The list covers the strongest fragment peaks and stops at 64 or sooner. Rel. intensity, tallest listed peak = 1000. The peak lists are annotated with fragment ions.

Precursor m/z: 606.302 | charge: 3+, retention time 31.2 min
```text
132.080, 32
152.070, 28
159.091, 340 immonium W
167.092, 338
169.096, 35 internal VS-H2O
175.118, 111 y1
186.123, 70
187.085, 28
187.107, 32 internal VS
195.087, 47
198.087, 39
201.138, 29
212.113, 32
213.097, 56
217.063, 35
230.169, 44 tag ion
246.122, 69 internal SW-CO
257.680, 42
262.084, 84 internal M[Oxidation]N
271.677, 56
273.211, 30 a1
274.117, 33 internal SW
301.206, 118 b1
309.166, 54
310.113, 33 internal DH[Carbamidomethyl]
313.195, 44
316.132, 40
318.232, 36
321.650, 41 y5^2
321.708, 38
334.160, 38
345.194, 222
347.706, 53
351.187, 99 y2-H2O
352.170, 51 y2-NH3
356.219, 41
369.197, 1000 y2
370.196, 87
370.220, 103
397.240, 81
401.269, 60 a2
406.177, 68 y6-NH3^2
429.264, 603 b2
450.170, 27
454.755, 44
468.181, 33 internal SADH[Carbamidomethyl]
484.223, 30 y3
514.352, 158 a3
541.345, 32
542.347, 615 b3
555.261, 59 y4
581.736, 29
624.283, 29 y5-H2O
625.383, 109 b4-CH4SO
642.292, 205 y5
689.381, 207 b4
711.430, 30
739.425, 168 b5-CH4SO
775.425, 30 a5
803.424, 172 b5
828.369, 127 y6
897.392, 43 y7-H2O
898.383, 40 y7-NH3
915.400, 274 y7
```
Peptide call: [TMT6plex]-AQIM[Oxidation]NVSWSADH[Carbamidomethyl]R
Estimated confidence: fairly high
Alternative assignments: n/a
PTMs: a TMT 6/10/11-plex tag on the N-terminus, oxidation on M4 and carbamidomethylation on H12 | Monoisotopic mass: 1815.8889 Da | Explained intensity: 74% | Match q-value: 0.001 | Precursor neutral mass: 1815.884 Da | Order not fixed by the main ion series: none

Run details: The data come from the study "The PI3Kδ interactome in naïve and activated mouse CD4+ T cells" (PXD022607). Sample source (organism): Mus musculus. The sample: material: CD4+ T cell blasts; extract: streptavidin affinity purification; mixed: p110δ-AviTag vs control pull-down, unstimulated vs TCR-stimulated. The peptides come from proteins digested with trypsin. The peptide ions were fragmented by HCD; the mass spectrometer was Q Exactive Plus.